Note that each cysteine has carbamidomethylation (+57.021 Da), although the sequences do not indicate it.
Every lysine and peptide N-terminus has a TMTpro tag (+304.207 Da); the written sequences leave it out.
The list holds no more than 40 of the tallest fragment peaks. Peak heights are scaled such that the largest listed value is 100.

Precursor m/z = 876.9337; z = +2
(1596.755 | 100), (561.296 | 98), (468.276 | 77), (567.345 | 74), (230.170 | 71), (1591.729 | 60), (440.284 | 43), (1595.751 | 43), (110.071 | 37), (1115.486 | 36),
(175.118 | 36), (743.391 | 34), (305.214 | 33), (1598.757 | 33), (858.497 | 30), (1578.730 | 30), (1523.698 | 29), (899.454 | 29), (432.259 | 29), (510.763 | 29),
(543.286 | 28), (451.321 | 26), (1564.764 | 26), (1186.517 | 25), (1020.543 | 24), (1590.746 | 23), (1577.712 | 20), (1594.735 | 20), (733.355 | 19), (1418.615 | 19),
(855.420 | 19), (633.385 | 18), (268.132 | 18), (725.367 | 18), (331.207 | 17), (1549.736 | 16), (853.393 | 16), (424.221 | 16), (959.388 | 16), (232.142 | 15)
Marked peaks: 175.118 -> y1 +R | 232.142 -> y2 +G | 331.207 -> y3 +V | 432.259 -> y4 +T | 561.296 -> y5 +E | 733.355 -> y7 +GD | 1115.486 -> y10 +NMH | 1186.517 -> y11 +A | 468.276 -> b1 +Y | 567.345 -> b2 +V | 510.763 -> b6++ | 1578.730 -> b12 | 543.286 -> y5-H2O | 440.284 -> a1 | 110.071 -> imm. H | 305.214 -> intact tag
Matches: {"YVANMHGDETVGR": "99%"}
PTMs: only the fixed ones
Formula: C68[13C]7H118N20[15N]2O24S
Intensity explained: 46%
Bond coverage: 9 of 12
Source protein: Carboxypeptidase M (CPM, P14384)
Protein positions: 78-90
Taxon: Homo sapiens
Precursor neutral mass: 1751.853 Da

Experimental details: The sample was sourced from Homo sapiens. Experimental condition: run type: fraction series; material: spinal cord tissue; extract: high-pH reversed-phase peptide fraction; fraction: 58. Enzyme: trypsin. Spectra were recorded on Orbitrap Astral using HCD fragmentation.